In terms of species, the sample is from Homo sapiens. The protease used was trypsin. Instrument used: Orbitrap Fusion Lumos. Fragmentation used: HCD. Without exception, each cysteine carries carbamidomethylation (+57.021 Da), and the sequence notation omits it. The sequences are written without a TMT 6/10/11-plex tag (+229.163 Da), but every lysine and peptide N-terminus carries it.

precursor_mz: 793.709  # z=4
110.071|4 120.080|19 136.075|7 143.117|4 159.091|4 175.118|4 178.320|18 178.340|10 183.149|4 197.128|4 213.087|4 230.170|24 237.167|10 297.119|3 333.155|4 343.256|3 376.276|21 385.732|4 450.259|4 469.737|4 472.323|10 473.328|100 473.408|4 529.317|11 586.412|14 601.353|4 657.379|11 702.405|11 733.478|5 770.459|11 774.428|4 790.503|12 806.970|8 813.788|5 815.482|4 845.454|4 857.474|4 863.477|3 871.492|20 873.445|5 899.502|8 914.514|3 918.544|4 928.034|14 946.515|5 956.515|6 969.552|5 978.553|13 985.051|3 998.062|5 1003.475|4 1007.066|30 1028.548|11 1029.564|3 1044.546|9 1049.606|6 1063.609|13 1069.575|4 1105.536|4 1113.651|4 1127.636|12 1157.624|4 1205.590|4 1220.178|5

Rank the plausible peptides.
IADQLEELNKELTGIQQGFLPK
Match confidence: 99%

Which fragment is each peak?
120.080 is F immonium, 230.170 is tag ion, 237.167 is y2++, 333.155 is internal QGF, 343.256 is b1, 376.276 is y1, 473.328 is y2, 529.317 is b3, 586.412 is y3, 601.353 is internal NKE, 657.379 is b4, 733.478 is y4, 770.459 is b5, 790.503 is y5, 806.970 is b10++, 871.492 is b11++, 899.502 is b6, 928.034 is b12++, 969.552 is b13-H2O++, 978.553 is b13++, 998.062 is b14-H2O++, 1007.066 is b14++, 1028.548 is b7, 1063.609 is b15++, 1127.636 is b16++, 1220.178 is b18++